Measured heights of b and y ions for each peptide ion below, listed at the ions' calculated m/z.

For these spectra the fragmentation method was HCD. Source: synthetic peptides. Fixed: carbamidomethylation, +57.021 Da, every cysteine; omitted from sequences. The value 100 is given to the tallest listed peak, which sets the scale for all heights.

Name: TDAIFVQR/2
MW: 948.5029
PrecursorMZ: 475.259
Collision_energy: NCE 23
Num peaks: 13
175.1190 3 y1
217.0819 43 b2
288.1190 56 b3
303.1775 7 y2
331.7029 2 y5++
367.2214 2 y6++
401.2031 14 b4
402.2459 18 y3
548.2715 3 b5
549.3143 100 y4
662.3984 30 y5
733.4355 46 y6
848.4625 6 y7

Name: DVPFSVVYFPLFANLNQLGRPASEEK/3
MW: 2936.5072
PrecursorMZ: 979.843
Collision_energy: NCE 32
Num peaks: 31
147.1128 2 y1
215.1026 4 b2
276.1554 3 y2
312.1554 5 b3
459.2238 2 b4
492.2300 4 y4
546.2559 4 b5
645.3243 4 b6
660.3199 15 y6
671.3597 3 y12++
763.8997 3 y14++
816.4210 3 y7
837.4339 13 y15++
873.4424 13 y8
893.9760 5 y16++
942.5023 100 y17++
986.5266 7 y9
1016.0366 42 y18++
1097.5682 36 y19++
1114.5851 3 y10
1147.1024 26 y20++
1196.6366 5 y21++
1228.6281 12 y11
1240.1526 9 y22++
1313.6869 4 y23++
1341.7122 6 y12
1455.7550 12 y13
1526.7921 13 y14
1673.8606 9 y15
1786.9446 3 y16
1883.9974 12 y17

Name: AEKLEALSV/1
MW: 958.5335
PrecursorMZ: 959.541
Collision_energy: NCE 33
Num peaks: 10
201.0870 20 b2
205.1183 6 y2
329.1819 24 b3
442.2660 100 b4
571.3086 48 b5
631.3661 2 y6
642.3457 63 b6
755.4298 42 b7
759.4611 8 y7
842.4618 12 b8

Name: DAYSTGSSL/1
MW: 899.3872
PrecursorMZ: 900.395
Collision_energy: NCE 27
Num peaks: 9
187.0713 26 b2
219.1339 19 y2
306.1660 29 y3
350.1347 100 b3
437.1667 36 b4
464.2351 73 y5
551.2672 62 y6
595.2358 33 b6
682.2679 36 b7

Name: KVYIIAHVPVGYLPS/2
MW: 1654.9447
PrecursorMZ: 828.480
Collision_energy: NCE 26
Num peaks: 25
203.1026 100 y2
228.1707 1 b2
316.1867 12 y3
391.2340 1 b3
462.7869 2 b8++
504.3181 2 b4
560.8475 3 b10++
589.3582 6 b11++
617.4021 3 b5
670.8899 47 b12++
688.4392 2 b6
727.4319 64 b13++
732.3926 8 y7
775.9583 5 b14++
825.4981 4 b7
831.4611 1 y8
924.5665 28 b8
968.5200 1 y9
1039.5571 2 y10
1120.6877 4 b10
1152.6411 1 y11
1177.7092 2 b11
1340.7725 11 b12
1428.7886 2 y13
1453.8566 32 b13

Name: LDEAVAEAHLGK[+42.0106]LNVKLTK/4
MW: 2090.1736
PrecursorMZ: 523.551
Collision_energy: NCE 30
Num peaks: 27
147.1128 12 y1
229.1183 45 b2
248.1605 6 y2
358.1609 11 b3
361.2445 5 y3
429.1980 3 b4
431.6065 2 y11+++
455.2855 5 y12+++
489.3395 6 y4
498.2997 7 y13+++
521.9788 41 y14+++
555.0016 28 y15+++
578.3766 8 y10++
578.6806 17 y16+++
588.4079 2 y5
621.6948 5 y17+++
646.9061 20 y11++
660.0371 9 y18+++
682.4246 24 y12++
702.4509 6 y6
746.9459 28 y13++
782.4645 100 y14++
815.5349 5 y7
831.9987 38 y15++
867.5173 32 y16++
1042.6619 7 y9
1155.7460 2 y10

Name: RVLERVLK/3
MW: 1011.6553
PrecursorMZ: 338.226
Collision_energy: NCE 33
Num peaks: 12
147.1128 13 y1
256.1768 11 b2
260.1969 2 y2
327.7059 100 b5++
369.2609 10 b3
377.2401 16 b6++
433.7822 6 b7++
498.3035 16 b4
644.4090 3 y5
753.4730 2 b6
757.4930 2 y6
856.5615 1 y7

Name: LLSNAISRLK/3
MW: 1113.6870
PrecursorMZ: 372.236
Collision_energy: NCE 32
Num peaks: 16
147.1128 17 y1
227.1754 14 b2
260.1969 8 y2
308.7107 3 y5++
344.2292 9 y6++
401.2507 6 y7++
416.2980 6 y3
428.2504 5 b4
444.7667 12 y8++
499.2875 4 b5
501.3087 3 y9++
503.3300 100 y4
616.4141 61 y5
687.4512 54 y6
801.4941 18 y7
888.5261 16 y8

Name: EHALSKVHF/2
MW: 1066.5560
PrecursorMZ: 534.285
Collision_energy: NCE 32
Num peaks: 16
166.0863 16 y1
267.1088 100 b2
303.1452 95 y2
338.1459 51 b3
401.2345 2 y7++
402.2136 14 y3
451.2299 9 b4
451.7458 37 b8++
469.7640 39 y8++
530.3085 9 y4
538.2620 3 b5
617.3406 37 y5
666.3569 4 b6
730.4246 36 y6
765.4254 7 b7
801.4617 80 y7

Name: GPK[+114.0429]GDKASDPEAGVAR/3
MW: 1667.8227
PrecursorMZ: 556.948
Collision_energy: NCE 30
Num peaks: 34
155.0815 4 b2
175.1190 4 y1
246.1561 3 y2
345.2245 2 y3
349.1850 1 b6++
350.1928 85 y7++
384.7036 6 b7++
397.2194 32 b3
402.2459 24 y4
407.7063 6 y8++
428.2196 7 b8++
454.2408 3 b4
473.2831 43 y5
485.7331 58 b9++
486.7409 8 y10++
534.2595 3 b10++
550.7884 5 y11++
569.2678 5 b5
598.7808 11 b11++
602.3256 19 y6
608.3018 1 y12++
634.2993 6 b12++
636.8126 24 y13++
662.8101 2 b13++
697.3628 5 b6
699.3784 100 y7
712.3442 1 b14++
757.8815 12 y14++
768.3999 5 b7
814.4053 9 y8
855.4319 5 b8
901.4374 11 y9
970.4589 29 b9
972.4745 7 y10

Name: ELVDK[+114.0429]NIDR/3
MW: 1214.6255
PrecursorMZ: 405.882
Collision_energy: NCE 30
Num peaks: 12
175.1190 72 y1
202.1186 3 y3++
243.1339 10 b2
290.1459 96 y2
380.2090 16 y5++
403.2299 69 y3
437.7225 16 y6++
487.2567 11 y7++
517.2729 100 y4
759.4108 12 y5
874.4377 24 y6
973.5061 2 y7

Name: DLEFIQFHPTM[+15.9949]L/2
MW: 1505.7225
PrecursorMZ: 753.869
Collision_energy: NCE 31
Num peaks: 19
132.1019 3 y1
229.1183 100 b2
279.1373 11 y2
358.1609 100 b3
380.1850 6 y3
445.2155 1 y7++
477.2378 60 y4
501.7575 1 y8++
505.2293 34 b4
614.2966 19 y5
618.3134 6 b5
746.3719 2 b6
761.3651 24 y6
889.4236 33 y7
893.4404 2 b7
1002.5077 35 y8
1030.4993 2 b8
1149.5762 28 y9
1278.6188 11 y10

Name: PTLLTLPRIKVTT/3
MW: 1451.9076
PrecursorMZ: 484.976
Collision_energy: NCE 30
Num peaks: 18
120.0655 71 y1
199.1077 75 b2
221.1132 51 y2
312.1918 22 b3
407.7609 11 y7++
425.2758 9 b4
464.3029 14 y8++
514.8268 41 y9++
567.3739 7 b10++
571.3688 87 y10++
616.9081 7 b11++
627.9108 100 y11++
639.4076 5 b6
678.4347 84 y12++
814.5145 69 y7
927.5986 20 y8
1028.6462 52 y9
1141.7303 27 y10

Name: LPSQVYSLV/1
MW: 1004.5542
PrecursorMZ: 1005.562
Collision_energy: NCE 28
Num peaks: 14
211.1441 9 b2
231.1703 3 y2
298.1761 4 b3
318.2024 2 y3
426.2347 59 b4
481.2657 4 y4
525.3031 100 b5
580.3341 2 y5
688.3665 46 b6
708.3926 4 y6
775.3985 41 b7
795.4247 1 y7
888.4825 34 b8
892.4775 12 y8